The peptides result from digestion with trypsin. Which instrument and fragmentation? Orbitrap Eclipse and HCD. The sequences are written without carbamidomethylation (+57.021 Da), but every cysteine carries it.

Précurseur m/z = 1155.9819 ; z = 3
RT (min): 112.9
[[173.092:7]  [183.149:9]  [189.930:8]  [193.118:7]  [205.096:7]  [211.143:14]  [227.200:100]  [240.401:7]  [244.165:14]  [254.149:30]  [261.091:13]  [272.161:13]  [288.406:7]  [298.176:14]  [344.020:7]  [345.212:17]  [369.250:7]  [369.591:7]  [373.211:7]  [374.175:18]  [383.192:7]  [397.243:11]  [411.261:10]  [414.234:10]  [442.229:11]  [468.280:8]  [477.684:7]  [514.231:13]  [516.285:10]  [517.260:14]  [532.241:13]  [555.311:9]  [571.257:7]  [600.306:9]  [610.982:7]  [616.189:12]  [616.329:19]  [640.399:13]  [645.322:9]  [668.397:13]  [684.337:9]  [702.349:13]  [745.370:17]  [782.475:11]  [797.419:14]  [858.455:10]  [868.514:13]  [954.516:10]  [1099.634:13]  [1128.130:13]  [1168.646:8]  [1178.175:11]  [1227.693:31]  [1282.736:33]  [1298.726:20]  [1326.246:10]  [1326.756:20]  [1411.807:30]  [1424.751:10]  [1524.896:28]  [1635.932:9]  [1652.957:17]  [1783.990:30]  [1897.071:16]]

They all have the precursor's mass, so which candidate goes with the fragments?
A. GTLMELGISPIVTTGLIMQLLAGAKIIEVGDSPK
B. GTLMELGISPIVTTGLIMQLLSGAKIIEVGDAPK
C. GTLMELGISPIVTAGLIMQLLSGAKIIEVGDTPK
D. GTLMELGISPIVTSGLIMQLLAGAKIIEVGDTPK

D, that is, GTLMELGISPIVTSGLIMQLLAGAKIIEVGDTPK.

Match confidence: 99%
Matched peaks: 183.149 -> int PI-28; 211.143 -> int PI; 244.165 -> y2; 254.149 -> b3-18; 261.091 -> int ME; 272.161 -> b3; 298.176 -> int ISP; 345.212 -> y3; 374.175 -> int LME; 397.243 -> int SPIV; 411.261 -> int ISPI; 442.229 -> y4-18; 514.231 -> b5-18; 517.260 -> y5; 532.241 -> b5; 555.311 -> int PIVTSG; 616.329 -> y6; 645.322 -> b6; 684.337 -> b7-18; 702.349 -> b7; 745.370 -> y7; 797.419 -> b8-18; 858.455 -> y8; 954.516 -> y9-17; 1099.634 -> y10; 1128.130 -> y22^2+; 1227.693 -> y12; 1282.736 -> y25^2+; 1298.726 -> y13; 1326.246 -> y26^2+; 1326.756 -> y26^2+ isotope; 1411.807 -> y14; 1524.896 -> y15; 1635.932 -> y16-17; 1652.957 -> y16; 1783.990 -> y17; 1897.071 -> y18